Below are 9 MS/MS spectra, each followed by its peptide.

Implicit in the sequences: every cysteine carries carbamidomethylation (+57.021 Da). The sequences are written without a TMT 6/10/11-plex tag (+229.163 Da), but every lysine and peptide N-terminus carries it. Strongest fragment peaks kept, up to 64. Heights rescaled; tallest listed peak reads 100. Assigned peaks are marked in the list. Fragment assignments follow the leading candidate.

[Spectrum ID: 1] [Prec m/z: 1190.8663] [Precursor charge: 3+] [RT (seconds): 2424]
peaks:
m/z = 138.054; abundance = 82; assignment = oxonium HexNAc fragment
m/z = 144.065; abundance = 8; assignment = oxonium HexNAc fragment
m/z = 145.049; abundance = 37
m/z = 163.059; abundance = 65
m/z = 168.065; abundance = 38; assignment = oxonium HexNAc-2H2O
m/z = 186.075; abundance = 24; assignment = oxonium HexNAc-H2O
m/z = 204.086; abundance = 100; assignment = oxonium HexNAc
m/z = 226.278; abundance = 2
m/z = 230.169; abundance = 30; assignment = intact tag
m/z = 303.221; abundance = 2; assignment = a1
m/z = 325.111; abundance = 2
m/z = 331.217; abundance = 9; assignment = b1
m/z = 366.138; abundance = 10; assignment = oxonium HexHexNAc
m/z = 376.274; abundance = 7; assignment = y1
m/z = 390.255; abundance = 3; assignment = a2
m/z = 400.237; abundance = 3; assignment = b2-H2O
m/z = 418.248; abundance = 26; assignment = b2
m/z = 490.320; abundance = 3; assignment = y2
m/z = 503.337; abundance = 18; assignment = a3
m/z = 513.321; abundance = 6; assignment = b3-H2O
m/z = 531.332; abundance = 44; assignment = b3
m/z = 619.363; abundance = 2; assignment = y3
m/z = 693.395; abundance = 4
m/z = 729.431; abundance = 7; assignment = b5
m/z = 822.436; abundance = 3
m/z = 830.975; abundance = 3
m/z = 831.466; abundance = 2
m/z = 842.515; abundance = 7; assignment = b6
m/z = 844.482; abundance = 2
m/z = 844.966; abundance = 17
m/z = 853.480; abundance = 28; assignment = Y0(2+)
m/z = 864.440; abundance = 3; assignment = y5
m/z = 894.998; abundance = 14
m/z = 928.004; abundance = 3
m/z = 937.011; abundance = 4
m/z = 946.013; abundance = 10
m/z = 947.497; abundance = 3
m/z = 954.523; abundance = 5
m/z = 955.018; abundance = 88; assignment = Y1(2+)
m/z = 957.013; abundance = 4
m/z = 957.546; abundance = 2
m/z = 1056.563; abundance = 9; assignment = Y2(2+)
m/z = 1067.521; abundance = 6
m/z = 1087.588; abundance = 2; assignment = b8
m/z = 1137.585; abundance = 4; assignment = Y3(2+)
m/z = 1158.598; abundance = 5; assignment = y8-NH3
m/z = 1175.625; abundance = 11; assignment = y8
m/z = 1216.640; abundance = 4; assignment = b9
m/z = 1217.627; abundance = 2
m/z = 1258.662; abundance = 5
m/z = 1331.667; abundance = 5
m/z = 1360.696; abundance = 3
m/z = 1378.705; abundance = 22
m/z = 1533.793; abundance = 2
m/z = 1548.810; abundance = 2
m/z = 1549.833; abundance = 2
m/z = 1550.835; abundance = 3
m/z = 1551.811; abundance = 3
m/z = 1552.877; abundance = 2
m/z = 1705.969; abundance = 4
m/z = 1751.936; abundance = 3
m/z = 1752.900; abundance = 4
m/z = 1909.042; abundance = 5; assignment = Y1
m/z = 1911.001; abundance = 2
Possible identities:
1. TSIPTINMEN(HexNAc2Hex9)K [0.90]
Monoisotopic mass: 3569.5828 Da
Precursor error: -1.6 ppm
Explained intensity: 70%
Bond coverage: 8 of 10
Protein match: Integrin alpha-3 (ITGA3, P26006)
Neutral mass: 3569.577 Da
Residues whose order the peaks leave open: P4-T5, N7-M8

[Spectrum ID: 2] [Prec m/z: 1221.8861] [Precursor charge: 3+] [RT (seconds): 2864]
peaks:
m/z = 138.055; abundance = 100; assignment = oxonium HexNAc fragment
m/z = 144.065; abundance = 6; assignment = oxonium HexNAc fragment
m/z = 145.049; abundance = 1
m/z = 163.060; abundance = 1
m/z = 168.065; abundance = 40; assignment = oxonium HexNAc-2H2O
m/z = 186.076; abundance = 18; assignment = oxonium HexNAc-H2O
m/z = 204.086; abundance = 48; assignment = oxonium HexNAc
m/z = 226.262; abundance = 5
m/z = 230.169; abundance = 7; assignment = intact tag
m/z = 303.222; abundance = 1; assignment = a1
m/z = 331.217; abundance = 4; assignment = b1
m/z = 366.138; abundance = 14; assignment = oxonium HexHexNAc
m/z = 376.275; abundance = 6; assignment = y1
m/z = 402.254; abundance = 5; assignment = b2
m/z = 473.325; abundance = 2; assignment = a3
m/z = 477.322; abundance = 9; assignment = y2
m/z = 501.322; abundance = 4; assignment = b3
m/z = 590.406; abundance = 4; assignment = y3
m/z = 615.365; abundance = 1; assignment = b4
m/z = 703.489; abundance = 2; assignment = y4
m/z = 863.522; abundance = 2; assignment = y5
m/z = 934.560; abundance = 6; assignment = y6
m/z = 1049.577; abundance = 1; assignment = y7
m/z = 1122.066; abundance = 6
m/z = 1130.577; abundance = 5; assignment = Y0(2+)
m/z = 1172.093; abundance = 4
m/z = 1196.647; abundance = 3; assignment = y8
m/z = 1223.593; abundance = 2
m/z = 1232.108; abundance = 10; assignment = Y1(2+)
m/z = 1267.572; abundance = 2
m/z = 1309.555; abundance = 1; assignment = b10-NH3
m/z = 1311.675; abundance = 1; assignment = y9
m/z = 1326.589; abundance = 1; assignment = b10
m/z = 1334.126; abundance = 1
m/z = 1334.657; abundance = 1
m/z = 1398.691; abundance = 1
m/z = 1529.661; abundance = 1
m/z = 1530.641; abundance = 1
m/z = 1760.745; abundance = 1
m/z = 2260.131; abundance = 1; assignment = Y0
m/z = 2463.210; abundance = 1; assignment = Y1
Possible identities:
1. TAVNCSSDFDACLITK with an N-glycan of about 1404 Da, composition not settled [0.90]
Neutral mass: 3662.636 Da

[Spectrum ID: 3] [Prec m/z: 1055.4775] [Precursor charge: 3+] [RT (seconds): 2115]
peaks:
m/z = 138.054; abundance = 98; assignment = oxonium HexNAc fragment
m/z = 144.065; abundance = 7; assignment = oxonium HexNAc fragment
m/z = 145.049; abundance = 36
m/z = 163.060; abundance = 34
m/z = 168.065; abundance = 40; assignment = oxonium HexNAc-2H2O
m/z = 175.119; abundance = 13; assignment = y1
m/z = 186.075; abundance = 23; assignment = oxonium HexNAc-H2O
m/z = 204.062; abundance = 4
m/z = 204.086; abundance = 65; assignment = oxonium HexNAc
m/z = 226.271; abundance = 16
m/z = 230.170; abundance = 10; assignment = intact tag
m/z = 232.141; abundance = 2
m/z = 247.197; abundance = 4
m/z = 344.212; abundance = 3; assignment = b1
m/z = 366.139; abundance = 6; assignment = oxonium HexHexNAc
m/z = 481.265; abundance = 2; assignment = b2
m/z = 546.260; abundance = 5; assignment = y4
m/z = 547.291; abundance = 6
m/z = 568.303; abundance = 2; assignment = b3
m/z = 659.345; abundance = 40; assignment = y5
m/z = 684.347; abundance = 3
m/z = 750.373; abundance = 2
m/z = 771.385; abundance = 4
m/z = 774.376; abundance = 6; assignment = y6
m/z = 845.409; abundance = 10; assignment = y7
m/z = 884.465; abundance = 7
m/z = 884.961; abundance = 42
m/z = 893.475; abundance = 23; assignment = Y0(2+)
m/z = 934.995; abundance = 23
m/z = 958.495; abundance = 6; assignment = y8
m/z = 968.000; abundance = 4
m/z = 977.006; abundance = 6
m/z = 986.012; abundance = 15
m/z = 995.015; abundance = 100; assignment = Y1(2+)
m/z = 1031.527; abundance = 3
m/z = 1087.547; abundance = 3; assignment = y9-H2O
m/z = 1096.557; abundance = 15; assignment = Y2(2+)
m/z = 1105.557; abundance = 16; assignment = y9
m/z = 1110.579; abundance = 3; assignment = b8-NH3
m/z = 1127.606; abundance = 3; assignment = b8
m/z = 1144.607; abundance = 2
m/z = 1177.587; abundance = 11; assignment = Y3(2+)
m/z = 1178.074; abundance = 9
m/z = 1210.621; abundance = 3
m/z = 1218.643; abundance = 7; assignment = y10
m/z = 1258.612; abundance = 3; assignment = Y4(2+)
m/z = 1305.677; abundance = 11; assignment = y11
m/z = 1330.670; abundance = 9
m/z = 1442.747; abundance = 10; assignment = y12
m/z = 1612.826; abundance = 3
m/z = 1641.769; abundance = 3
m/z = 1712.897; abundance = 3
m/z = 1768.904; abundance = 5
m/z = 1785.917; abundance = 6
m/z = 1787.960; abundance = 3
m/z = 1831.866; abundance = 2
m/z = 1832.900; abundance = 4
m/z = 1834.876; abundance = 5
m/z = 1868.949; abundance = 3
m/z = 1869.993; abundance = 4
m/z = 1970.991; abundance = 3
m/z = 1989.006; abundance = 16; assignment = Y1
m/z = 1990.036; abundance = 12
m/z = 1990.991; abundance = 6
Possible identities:
1. N(HexNAc2Hex6)HSIFLADINQER [0.90]
Monoisotopic mass: 3163.4129 Da
Precursor error: -0.7 ppm
Explained intensity: 65%
Bond coverage: 10 of 12
Protein match: Palmitoyl-protein thioesterase 1 (PPT1, P50897)
Neutral mass: 3163.411 Da
Residues whose order the peaks leave open: N10-E12

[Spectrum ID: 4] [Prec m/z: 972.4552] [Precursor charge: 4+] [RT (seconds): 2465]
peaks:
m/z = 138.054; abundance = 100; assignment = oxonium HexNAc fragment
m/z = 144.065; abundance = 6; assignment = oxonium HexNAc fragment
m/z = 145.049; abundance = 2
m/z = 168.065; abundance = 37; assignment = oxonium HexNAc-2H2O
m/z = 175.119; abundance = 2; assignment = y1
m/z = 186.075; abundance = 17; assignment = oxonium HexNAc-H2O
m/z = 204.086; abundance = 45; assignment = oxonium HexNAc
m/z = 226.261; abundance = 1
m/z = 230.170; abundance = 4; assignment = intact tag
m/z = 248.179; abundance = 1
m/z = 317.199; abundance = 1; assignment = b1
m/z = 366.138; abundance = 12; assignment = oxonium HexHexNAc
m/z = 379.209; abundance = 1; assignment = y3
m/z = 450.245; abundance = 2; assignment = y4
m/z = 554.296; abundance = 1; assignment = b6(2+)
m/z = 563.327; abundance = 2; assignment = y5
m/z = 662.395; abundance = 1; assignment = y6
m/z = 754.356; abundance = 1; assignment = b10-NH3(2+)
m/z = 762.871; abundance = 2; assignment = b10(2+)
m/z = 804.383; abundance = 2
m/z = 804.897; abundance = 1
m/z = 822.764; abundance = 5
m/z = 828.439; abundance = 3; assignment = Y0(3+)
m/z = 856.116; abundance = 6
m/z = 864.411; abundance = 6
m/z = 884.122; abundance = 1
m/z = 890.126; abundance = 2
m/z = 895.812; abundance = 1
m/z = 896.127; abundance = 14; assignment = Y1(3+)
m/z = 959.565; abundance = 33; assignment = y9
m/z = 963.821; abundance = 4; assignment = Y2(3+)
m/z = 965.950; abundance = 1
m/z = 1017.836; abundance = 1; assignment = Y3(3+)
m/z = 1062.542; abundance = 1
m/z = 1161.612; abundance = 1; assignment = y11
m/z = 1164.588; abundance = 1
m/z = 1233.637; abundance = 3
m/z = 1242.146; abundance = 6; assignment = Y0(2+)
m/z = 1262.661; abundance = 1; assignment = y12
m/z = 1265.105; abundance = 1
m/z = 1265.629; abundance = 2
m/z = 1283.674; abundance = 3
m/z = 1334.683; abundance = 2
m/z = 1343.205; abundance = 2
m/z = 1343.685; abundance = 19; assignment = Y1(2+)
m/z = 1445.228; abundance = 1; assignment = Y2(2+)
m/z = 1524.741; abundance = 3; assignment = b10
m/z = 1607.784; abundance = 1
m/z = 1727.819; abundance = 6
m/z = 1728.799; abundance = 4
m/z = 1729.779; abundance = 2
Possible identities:
1. SSCGKENTSDPSLVIAFGR plus an N-glycan near 1404 Da; its composition is open [0.90]
Neutral mass: 3885.792 Da

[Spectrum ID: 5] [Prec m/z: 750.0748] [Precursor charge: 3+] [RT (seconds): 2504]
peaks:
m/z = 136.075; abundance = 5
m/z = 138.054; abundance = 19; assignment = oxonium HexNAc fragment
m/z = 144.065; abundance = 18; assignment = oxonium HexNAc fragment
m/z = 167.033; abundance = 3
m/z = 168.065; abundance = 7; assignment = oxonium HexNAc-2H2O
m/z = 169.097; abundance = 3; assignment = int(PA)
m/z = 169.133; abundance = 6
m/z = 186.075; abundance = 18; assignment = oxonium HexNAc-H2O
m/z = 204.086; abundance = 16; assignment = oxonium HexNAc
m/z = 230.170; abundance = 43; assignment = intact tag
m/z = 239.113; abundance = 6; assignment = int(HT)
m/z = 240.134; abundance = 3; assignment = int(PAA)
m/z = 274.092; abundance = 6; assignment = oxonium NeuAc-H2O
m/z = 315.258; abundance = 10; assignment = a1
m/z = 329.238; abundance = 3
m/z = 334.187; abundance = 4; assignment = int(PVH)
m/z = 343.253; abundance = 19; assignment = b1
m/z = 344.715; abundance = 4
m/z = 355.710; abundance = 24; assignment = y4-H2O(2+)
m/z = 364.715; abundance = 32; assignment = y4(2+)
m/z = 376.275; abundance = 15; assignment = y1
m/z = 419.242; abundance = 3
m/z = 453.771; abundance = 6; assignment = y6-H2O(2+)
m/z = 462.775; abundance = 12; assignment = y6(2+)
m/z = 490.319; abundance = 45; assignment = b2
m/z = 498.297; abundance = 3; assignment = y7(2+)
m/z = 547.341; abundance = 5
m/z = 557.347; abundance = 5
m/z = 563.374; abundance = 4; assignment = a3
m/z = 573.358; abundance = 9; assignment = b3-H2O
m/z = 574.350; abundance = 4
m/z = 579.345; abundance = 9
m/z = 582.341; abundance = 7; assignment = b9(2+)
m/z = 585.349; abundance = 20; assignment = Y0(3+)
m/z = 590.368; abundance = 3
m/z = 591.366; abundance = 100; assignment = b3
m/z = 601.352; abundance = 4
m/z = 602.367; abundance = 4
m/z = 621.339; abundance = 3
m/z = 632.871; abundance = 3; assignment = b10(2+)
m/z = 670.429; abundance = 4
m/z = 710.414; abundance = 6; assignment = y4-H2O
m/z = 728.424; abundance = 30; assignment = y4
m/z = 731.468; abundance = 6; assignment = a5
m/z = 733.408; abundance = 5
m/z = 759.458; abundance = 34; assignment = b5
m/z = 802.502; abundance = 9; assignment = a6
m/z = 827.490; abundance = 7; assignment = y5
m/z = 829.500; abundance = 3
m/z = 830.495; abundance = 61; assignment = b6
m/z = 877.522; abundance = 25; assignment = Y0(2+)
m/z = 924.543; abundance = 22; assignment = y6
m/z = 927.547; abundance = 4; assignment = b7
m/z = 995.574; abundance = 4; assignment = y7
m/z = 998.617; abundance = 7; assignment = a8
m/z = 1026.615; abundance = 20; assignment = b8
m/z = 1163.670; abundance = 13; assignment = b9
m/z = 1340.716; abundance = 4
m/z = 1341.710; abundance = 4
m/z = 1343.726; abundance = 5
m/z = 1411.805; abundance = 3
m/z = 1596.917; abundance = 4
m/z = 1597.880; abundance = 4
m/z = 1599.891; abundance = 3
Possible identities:
1. IFTPAAPVHTNK, carrying O-linked sugar of composition HexNAc1NeuAc1 (+494.175 Da) at an undetermined site [0.90]
Neutral mass: 2247.203 Da

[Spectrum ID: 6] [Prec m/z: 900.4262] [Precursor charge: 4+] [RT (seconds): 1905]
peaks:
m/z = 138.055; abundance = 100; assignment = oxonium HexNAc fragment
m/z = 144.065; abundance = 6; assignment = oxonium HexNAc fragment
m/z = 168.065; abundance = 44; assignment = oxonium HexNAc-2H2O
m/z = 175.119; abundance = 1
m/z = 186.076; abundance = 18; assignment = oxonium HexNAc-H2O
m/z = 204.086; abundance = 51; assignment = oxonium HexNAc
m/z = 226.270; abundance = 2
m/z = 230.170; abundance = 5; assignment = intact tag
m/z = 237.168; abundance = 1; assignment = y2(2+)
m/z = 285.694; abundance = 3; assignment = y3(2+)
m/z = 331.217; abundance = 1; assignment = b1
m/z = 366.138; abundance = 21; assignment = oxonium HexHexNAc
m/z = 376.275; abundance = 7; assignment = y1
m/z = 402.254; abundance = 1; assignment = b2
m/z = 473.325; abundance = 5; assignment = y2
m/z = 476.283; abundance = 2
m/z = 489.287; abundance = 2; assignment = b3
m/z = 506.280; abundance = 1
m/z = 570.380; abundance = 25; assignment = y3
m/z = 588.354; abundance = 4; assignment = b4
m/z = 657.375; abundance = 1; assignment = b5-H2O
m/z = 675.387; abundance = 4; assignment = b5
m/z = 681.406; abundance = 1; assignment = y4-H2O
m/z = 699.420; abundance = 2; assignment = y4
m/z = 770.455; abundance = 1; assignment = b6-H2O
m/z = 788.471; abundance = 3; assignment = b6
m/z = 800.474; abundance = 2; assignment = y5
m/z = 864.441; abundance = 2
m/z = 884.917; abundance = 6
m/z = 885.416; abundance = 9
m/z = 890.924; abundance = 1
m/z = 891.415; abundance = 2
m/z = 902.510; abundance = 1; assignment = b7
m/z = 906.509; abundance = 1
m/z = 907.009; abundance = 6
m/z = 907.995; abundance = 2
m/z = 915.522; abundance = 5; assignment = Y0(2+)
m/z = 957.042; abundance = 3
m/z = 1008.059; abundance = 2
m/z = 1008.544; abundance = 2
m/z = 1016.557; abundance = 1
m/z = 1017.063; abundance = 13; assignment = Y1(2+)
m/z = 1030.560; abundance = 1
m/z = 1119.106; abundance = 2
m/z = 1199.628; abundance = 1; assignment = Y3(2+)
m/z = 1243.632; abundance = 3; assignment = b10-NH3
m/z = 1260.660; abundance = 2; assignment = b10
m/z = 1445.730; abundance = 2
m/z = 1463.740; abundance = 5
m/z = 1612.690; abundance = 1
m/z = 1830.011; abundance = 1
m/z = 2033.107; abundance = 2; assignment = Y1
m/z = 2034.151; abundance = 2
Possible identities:
1. TASVSINQTEPPK, glycosylated (about 1769 Da of glycan, composition uncertain) [0.90]
Neutral mass: 3597.676 Da

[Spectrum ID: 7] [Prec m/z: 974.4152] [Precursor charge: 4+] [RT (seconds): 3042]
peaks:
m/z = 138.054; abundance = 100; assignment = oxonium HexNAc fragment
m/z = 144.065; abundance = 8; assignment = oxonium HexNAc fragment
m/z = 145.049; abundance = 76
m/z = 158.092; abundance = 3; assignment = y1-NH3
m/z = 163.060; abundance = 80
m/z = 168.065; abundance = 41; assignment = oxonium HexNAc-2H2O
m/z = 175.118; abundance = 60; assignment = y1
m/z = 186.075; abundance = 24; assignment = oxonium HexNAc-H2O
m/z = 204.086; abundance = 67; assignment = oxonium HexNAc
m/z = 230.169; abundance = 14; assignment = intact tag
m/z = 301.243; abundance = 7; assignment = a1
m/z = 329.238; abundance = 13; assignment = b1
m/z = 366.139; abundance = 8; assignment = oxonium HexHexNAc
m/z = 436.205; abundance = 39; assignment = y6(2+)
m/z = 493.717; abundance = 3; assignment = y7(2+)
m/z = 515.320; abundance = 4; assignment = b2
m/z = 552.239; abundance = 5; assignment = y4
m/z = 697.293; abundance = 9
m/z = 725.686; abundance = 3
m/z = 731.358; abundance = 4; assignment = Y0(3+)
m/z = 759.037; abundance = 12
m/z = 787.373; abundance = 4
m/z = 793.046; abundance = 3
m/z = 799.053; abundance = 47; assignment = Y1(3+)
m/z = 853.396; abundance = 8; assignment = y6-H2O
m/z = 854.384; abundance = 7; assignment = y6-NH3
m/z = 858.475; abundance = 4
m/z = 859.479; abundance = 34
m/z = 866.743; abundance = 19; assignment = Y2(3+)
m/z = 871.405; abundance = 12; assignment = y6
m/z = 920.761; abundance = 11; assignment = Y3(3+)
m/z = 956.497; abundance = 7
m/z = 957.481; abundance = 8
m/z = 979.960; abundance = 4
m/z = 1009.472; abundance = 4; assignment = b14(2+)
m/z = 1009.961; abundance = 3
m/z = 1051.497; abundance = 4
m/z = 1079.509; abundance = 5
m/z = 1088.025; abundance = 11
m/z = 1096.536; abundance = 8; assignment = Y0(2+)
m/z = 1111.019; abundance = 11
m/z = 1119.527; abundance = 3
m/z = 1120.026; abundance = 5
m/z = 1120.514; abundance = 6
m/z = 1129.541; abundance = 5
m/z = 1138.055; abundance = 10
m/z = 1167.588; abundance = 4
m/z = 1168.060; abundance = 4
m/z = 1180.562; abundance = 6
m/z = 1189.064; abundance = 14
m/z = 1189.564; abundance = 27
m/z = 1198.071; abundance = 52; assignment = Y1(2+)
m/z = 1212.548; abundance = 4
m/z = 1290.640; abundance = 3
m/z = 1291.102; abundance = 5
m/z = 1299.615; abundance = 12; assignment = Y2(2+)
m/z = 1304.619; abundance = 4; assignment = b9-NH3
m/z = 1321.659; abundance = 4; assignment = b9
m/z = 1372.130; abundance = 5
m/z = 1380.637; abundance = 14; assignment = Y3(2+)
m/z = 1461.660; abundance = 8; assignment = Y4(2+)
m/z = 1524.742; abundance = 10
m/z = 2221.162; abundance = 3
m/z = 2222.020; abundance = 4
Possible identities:
1. VWN(HexNAc2Hex8)STFIEDYRDFDR [0.90]
Monoisotopic mass: 3893.6351 Da
Precursor error: -0.9 ppm
Explained intensity: 61%
Bond coverage: 6 of 14
Protein match: Integrin alpha-3 (ITGA3, P26006)
Neutral mass: 3893.632 Da
Residues whose order the peaks leave open: N3-E8, Y10-R11, D12-D14

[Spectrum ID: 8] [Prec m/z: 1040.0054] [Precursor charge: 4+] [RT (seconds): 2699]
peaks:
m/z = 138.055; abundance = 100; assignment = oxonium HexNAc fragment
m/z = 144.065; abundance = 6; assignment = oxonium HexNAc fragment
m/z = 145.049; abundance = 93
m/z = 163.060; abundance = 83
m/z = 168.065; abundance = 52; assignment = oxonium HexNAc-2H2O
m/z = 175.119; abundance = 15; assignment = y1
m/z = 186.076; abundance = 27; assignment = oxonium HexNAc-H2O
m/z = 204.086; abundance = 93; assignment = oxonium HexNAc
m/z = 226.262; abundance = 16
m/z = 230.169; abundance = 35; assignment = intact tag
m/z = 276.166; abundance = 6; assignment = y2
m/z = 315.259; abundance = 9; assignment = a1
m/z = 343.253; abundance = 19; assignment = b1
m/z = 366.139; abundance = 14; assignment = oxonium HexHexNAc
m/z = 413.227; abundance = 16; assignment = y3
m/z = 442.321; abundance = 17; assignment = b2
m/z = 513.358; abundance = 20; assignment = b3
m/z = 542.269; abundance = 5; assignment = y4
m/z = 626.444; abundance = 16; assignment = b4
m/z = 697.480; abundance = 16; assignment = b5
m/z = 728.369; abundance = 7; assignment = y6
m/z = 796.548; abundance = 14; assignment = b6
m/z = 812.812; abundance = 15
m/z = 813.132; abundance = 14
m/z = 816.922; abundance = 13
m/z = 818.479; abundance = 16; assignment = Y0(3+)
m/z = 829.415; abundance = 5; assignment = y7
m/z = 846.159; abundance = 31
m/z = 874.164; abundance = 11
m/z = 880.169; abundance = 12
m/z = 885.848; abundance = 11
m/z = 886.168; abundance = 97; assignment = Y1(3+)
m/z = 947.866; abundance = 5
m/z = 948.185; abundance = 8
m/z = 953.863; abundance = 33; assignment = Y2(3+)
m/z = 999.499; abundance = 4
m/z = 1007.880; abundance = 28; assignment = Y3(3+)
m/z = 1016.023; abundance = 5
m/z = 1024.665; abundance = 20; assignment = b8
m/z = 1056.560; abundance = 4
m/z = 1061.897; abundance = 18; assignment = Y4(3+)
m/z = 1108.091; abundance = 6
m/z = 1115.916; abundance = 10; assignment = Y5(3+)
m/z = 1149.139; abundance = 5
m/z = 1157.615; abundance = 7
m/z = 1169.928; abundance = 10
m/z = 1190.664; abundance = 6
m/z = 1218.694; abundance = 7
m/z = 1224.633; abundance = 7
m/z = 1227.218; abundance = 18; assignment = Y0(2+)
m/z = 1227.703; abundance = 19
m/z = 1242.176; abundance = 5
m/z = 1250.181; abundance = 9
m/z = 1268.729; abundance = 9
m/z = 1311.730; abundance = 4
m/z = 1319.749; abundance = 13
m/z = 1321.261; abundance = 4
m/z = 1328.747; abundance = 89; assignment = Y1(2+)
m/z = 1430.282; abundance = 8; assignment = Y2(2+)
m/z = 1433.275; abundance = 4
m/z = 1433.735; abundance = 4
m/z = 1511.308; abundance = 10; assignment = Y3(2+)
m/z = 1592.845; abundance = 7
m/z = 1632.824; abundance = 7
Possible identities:
1. LVALAVIDEKN(HexNAc2Hex8)TSVEHTR via the M+1 peak [0.90]
Monoisotopic mass: 4154.9869 Da
Explained intensity: 65%
Bond coverage: 13 of 17
Protein match: Protein disulfide-isomerase TMX3 (TMX3, Q96JJ7)
Neutral mass: 4155.992 Da (M+1 peak)
Residues whose order the peaks leave open: I7-D8, E9-N11, S13-V14

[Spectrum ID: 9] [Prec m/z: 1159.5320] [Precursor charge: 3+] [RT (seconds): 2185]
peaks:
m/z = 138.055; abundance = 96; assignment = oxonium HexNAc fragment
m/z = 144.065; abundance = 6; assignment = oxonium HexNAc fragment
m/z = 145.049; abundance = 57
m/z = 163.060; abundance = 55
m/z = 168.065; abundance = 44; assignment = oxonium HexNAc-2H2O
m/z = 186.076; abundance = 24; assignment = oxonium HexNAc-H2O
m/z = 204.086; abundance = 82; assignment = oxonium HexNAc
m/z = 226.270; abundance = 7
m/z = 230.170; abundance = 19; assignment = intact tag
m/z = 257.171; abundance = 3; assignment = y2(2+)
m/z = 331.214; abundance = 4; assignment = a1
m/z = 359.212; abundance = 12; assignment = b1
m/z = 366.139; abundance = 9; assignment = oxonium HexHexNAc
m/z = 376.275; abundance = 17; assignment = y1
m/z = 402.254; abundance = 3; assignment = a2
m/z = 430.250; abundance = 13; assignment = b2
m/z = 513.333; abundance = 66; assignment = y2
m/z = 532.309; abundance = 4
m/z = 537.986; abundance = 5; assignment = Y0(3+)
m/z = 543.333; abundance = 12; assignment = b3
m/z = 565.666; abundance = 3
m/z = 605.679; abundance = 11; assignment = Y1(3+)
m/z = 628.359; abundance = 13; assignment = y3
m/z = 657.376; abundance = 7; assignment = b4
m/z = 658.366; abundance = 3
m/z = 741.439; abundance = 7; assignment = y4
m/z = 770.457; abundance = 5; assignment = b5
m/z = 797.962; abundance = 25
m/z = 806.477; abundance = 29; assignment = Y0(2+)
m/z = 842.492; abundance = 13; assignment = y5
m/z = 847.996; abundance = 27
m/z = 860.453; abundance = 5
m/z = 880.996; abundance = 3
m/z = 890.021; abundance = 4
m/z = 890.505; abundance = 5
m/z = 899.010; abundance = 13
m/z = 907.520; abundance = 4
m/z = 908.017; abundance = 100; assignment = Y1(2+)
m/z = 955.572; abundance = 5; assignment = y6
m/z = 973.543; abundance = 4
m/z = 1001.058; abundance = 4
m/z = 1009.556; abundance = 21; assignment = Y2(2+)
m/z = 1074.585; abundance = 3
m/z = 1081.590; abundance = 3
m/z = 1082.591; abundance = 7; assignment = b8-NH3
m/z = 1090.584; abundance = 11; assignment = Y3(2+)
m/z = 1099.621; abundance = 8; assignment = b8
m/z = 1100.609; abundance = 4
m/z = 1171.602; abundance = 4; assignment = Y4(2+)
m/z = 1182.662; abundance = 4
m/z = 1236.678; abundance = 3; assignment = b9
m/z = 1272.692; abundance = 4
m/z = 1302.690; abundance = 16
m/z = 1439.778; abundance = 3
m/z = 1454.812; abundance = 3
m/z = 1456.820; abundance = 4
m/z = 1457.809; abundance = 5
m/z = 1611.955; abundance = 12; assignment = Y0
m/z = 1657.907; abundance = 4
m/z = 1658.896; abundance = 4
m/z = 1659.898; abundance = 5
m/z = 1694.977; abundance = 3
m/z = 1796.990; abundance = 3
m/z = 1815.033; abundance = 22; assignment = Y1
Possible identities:
1. EAIN(HexNAc2Hex9)ITLDHK [0.90]
Monoisotopic mass: 3475.5739 Da
Precursor error: +0.1 ppm
Explained intensity: 70%
Bond coverage: 9 of 9
Protein match: Procollagen-lysine,2-oxoglutarate 5-dioxygenase 2 (PLOD2, O00469)
Neutral mass: 3475.574 Da
Residues whose order the peaks leave open: none

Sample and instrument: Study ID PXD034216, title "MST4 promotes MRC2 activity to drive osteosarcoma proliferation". Biological source: Homo sapiens. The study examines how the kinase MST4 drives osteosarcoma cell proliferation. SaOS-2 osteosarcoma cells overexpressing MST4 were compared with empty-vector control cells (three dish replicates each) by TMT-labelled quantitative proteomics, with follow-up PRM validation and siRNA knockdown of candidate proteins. Experimental condition: strain: SaOS-2; material: osteosarcoma cells; tmt mix: MST4 overexpression and empty vector control, three replicates each. Protein digestion was performed with trypsin. Acquisition details: instrument Orbitrap Fusion, fragmentation HCD.